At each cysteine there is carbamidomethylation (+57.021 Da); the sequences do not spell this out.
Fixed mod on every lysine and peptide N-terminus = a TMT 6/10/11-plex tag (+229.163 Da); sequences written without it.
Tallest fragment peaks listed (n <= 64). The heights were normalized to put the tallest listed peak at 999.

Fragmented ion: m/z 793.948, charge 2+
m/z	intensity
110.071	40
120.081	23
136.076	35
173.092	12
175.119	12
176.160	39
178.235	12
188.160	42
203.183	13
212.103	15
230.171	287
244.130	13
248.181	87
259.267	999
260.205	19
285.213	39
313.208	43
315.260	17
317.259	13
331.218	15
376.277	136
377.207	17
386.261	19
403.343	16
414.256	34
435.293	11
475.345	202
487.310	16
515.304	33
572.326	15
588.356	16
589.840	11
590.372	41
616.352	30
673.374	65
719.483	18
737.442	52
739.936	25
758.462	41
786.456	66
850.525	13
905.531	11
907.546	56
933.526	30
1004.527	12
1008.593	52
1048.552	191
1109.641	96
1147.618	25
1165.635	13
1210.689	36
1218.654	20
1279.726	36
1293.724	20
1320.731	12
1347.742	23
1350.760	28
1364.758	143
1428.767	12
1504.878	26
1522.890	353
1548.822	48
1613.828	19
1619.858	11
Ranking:
1. M[Oxidation]TTTGLFDVK (prob. 99%)
Modified residues: oxidation on M1; Explained intensity: 38%; Cleavages seen: 9 of 9; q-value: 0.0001
Explained peaks:
m/z 230.171: tag ion
m/z 475.345: y2
m/z 1048.552: b8-64
m/z 376.277: y1
m/z 1109.641: y8
m/z 786.456: b6-64
m/z 673.374: b5-64
m/z 907.546: y6
m/z 737.442: y4
m/z 1008.593: y7
m/z 590.372: y3
m/z 1210.689: y9
m/z 414.256: b2-64
m/z 515.304: b3-64
m/z 616.352: b4-64
m/z 933.526: b7-64
m/z 1147.618: b9-64
m/z 120.081: immonium F
m/z 377.207: b1
m/z 850.525: y5

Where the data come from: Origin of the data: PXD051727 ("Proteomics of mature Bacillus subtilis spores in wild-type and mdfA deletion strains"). This one is from Bacillus subtilis PY79. Recorded for this sample: strain: PY79; material: mature spores; extract: high pH reversed-phase peptide fraction; fraction: 5. Peptides were produced with trypsin as the protease. Mass spectrometer: Orbitrap Fusion.